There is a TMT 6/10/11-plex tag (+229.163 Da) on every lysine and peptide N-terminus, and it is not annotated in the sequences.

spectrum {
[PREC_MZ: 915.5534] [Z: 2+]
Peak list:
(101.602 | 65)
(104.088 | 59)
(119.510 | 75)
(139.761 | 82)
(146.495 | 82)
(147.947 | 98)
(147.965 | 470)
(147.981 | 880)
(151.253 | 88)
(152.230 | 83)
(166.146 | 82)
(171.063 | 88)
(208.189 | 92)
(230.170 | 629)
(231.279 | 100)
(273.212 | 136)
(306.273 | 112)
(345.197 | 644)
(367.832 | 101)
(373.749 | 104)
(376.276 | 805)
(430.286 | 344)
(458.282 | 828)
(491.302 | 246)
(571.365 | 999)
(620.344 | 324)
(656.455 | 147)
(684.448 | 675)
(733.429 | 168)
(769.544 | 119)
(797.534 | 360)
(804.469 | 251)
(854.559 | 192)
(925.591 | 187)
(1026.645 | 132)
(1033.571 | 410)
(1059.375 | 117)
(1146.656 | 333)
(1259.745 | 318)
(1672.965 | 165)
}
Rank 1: DLILLGATAIEDK
Match confidence: very high, 99%
Alternative assignments: -
Modified residues: only the fixed ones | Mass error: +0.4 ppm | Share of listed intensity explained: 71% | Backbone bonds with an ion: 12 of 12 | Protein match: Phospholipid-transporting ATPase (ATP8B1, A0A8C0RZS9) | Residues: 714-726 | Protein's organism: Canis lupus | Stretches of unproven order: none
Interpreted peaks: b3 at 571.365; b2 at 458.282; y1 at 376.276; b4 at 684.448; b1 at 345.197; cleaved tag at 230.170; y8 at 1033.571; b5 at 797.534; a2 at 430.286; y9 at 1146.656; y3 at 620.344; y10 at 1259.745; y5 at 804.469; y2 at 491.302; b6 at 854.559; b7 at 925.591; y4 at 733.429; a4 at 656.455; b8 at 1026.645

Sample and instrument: Sample organism: Canis lupus familiaris. Experimental condition: strain: MDCK-II. Digestion protease: trypsin. MS instrument: Orbitrap Fusion Lumos.